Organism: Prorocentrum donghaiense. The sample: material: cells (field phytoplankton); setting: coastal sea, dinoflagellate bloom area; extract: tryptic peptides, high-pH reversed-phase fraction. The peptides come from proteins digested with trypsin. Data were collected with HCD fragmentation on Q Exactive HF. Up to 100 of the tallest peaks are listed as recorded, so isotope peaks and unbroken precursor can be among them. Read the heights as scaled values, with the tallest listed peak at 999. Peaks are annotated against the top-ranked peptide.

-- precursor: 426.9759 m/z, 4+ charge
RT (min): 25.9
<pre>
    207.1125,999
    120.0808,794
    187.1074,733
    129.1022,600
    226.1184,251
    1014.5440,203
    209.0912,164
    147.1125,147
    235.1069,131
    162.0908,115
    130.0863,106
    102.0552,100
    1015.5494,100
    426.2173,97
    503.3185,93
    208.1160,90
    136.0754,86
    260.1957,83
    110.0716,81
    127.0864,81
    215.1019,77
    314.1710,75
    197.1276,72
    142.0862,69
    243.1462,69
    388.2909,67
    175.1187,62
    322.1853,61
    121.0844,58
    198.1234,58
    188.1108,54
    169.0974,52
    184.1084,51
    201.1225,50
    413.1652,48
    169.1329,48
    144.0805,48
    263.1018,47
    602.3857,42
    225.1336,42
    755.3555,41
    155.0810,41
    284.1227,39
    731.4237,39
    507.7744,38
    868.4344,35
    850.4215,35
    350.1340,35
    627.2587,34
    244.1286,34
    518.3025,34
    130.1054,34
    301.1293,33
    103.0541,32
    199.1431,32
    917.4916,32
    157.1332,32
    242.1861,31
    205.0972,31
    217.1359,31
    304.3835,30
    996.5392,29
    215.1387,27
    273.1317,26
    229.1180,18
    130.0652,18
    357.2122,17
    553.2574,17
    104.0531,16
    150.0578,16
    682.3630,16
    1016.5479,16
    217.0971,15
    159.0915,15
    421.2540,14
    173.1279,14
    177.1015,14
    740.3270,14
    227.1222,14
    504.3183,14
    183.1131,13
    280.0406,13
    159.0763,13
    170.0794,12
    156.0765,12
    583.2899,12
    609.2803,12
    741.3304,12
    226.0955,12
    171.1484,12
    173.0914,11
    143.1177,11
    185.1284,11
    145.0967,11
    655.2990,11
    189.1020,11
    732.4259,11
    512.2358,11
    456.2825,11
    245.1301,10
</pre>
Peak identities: 102.0552 [immonium E]; 120.0808 [immonium F]; 121.0844 [immonium F isotope]; 127.0864 [int PG-CO]; 129.1022 [y1-H2O]; 130.0863 [y1-NH3]; 130.1054 [y1-H2O isotope]; 147.1125 [y1]; 155.0810 [int PG]; 187.1074 [int DV-CO]; 188.1108 [int DV-CO isotope]; 201.1225 [int EV-CO]; 207.1125 [a2]; 208.1160 [a2 isotope]; 215.1019 [int DV]; 217.0971 [b2-H2O]; 229.1180 [int EV]; 235.1069 [b2]; 242.1861 [y2-H2O]; 243.1462 [int NK]; 244.1286 [int DK]; 245.1301 [int DK isotope]; 260.1957 [y2]; 263.1018 [int FD]; 284.1227 [int PGE]; 350.1340 [b3]; 357.2122 [y6-H2O²⁺]; 388.2909 [y3]; 413.1652 [int PGEE]; 456.2825 [int VDKL]; 503.3185 [y4]; 504.3183 [y4 isotope]; 507.7744 [y9²⁺]; 512.2358 [int PGEEV]; 602.3857 [y5]; 627.2587 [int PGEEVD]; 731.4237 [y6]; 732.4259 [y6 isotope]; 917.4916 [y8]; 996.5392 [y9-H2O]; 1014.5440 [y9]; 1015.5494 [y9 isotope]; 1016.5479 [y9 2nd isotope]
Peptide matches:
1. SFDVNKPGEEVDKLK	confident, 99%
Mods: none
Precursor error: +0.9 ppm
Share of listed intensity explained: 71%
Bonds covered: 10 of 14
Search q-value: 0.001
From protein: protein-synthesizing GTPase (PCOR1329_LOCUS4653, A0ABN9PW39)
Neutral mass: 1703.874 Da
Stretches of unproven order: S1-F2, V4-K6, G8-E9